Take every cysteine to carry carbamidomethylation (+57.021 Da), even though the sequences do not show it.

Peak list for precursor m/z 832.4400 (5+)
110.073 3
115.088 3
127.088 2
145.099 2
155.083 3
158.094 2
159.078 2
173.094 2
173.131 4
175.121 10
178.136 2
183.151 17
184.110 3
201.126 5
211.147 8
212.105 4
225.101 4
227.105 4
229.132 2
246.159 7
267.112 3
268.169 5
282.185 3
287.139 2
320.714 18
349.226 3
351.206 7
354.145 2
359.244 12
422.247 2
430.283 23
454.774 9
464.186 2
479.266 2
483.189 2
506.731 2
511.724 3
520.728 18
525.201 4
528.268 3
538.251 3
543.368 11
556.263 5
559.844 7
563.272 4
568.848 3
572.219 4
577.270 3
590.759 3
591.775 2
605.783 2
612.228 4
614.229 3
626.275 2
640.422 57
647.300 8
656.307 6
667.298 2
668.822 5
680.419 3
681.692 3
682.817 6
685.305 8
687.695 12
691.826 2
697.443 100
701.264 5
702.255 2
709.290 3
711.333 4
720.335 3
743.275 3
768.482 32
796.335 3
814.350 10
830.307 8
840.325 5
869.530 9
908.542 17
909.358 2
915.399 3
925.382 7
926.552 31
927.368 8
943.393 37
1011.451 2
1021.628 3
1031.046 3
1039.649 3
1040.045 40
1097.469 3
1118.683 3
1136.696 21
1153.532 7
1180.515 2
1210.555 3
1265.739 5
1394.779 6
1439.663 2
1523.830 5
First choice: [+42.0106]-QVLEKEMKAQEQRLGIRISMSHEEEPLGTAGPLALAR [highly likely]
Precursor mass error: -2.1 ppm | Share of listed intensity explained: 66% | Cleavages seen: 15 of 36 | Taxon: Homo sapiens | Observed mass: 4157.164 Da | Residues the ladder does not order: Q1-R17, I18-H22, P26-L27
Fragment assignments: 175.121 is y1, 246.159 is y2, 359.244 is y3, 430.283 is y4, 543.368 is y5, 640.422 is y6, 320.714 is y6++, 697.443 is y7, 349.226 is y7++, 768.482 is y8, 869.530 is y9, 926.552 is y10, 1136.696 is y12, 568.848 is y12++, 1265.739 is y13, 1394.779 is y14, 1523.830 is y15, 1040.045 is y20++, 158.094 is y1-NH3, 229.132 is y2-NH3, 680.419 is y7-NH3, 908.542 is y10-H2O, 454.774 is y10-H2O++, 1021.628 is y11-H2O, 1118.683 is y12-H2O, 559.844 is y12-H2O++, 1031.046 is y20-H2O++, 127.088 is internal GP-CO, 145.099 is internal TA-CO, 155.083 is internal GP, 159.078 is internal GT, 173.094 is internal TA, 173.131 is internal IS-CO, 183.151 is internal PL-CO, 201.126 is internal IS, 211.147 is internal PL, 225.101 is internal SH, 227.105 is internal EP, 267.112 is internal HE, 268.169 is internal PLG, 282.185 is internal PLA, 287.139 is internal GTAG, 354.145 is internal SHE, 483.189 is internal SHEE, 525.201 is internal HEEE, 110.073 is Imm-H

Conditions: This sample is of Homo sapiens origin. Fragmentation | HCD.